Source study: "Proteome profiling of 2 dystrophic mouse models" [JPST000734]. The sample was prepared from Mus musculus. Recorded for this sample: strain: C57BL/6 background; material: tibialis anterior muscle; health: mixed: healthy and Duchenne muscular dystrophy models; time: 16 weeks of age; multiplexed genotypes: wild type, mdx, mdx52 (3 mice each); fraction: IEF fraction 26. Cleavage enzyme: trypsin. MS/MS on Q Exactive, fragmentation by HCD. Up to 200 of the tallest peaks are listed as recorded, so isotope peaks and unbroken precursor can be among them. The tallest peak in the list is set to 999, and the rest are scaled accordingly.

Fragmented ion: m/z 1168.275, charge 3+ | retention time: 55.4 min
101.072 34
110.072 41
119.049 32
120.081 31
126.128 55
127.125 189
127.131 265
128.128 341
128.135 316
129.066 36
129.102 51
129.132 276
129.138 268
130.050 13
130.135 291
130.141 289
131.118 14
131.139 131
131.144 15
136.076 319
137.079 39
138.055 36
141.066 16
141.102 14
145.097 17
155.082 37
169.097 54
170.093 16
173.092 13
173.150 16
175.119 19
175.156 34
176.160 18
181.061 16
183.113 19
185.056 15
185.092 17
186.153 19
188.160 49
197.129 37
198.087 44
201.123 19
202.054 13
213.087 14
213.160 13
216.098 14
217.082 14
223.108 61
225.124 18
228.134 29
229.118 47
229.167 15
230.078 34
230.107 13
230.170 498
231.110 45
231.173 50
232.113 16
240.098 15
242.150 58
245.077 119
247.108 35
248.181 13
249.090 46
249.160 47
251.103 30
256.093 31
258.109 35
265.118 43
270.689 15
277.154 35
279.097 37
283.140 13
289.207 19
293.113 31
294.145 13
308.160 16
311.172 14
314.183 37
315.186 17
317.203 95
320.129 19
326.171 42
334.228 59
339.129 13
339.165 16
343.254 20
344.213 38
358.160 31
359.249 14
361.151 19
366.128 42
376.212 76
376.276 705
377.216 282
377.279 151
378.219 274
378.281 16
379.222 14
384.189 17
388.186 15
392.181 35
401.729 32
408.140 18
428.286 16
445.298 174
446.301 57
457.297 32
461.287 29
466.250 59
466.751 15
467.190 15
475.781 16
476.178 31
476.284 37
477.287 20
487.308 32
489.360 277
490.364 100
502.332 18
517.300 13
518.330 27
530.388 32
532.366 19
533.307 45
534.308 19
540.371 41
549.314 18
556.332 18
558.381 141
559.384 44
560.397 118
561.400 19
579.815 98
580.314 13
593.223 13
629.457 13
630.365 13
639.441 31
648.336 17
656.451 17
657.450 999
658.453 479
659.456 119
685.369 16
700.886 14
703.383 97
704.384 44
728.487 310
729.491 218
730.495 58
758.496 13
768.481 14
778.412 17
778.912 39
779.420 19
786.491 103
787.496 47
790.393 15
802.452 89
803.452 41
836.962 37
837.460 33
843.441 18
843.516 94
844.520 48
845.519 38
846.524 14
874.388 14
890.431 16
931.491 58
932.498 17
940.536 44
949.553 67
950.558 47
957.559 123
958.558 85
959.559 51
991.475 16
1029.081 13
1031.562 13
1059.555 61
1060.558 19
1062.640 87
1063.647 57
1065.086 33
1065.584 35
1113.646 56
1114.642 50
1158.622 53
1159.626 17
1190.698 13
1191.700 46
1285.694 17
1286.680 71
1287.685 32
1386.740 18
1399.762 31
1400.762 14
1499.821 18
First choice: SK(tmt)IVEYLQSYDEITAM(ox)TGDGVNDAPALK(tmt)
Estimated confidence: 0.99
Elemental formula: C148[13C]8H250N34[15N]2O52S
Protein: Sarcoplasmic/endoplasmic reticulum calcium ATPase 1 (Atp2a1, Q8R429)
Position in protein: 685-712
Taxon: Mus musculus
Residues the ladder does not order: S1-K2, S9-D11, E12-M16, G18-D19, G20-V21, A24-P25
Peak labels: y1 376.276, y2 489.360, y3 560.397, y5 728.487, y6 843.516, y7 957.559, y9 1113.646, y11 1285.694, y12 1386.740, b2 445.298, b3 558.381, b4 657.450, b5 786.491, b6 949.553, b7 1062.640, b8 1190.698, b11++ 778.412, y1-NH3 359.249, y7-NH3 940.536, b3-H2O 540.371, b3-H2O++ 270.689, b4-H2O 639.441, b5-H2O 768.481, b9-H2O++ 630.365, a3 530.388, a4 629.457, a5 758.496, int AP-CO 141.102, int TA-CO 145.097, int TA-H2O 155.082, int AP 169.097, int TA 173.092, int QS-H2O 198.087, int VE-CO 201.123, int IV 213.160, int QS 216.098, int DE-CO 217.082, int SY-CO 223.108, int VE 229.118, int ND 230.078, int LQ 242.150, int DE 245.077, int M(ox)T 249.090, int YL-CO 249.160, int SY 251.103, int EY-CO 265.118, int YL 277.154, int YD 279.097, int EY 293.113, int TAM(ox) 320.129, int DEI 358.160, int SYD 366.128, int VEY 392.181, int YDE 408.140, immonium Q 101.072, immonium Y 136.076, whole tag 230.170, reporter 126.128, reporter 127.125, reporter 127.131, reporter 128.128, reporter 128.135, reporter 129.132, reporter 129.138, reporter 130.135, reporter 130.141, reporter 131.139, reporter 131.144, immonium Y M+1 137.079, whole tag M+1 231.173, y1 M+1 377.279, y1 M+2 378.281, b2 M+1 446.301, y2 M+1 490.364, b3 M+1 559.384, y3 M+1 561.400, b4 M+1 658.453, b4 M+2 659.456, y5 M+1 729.491, y5 M+2 730.495, b5 M+1 787.496, y6 M+1 844.520, y6 M+2 845.519, y6 M+3 846.524, b6 M+1 950.558, y7 M+1 958.558, y7 M+2 959.559, b7 M+1 1063.647, y9 M+1 1114.642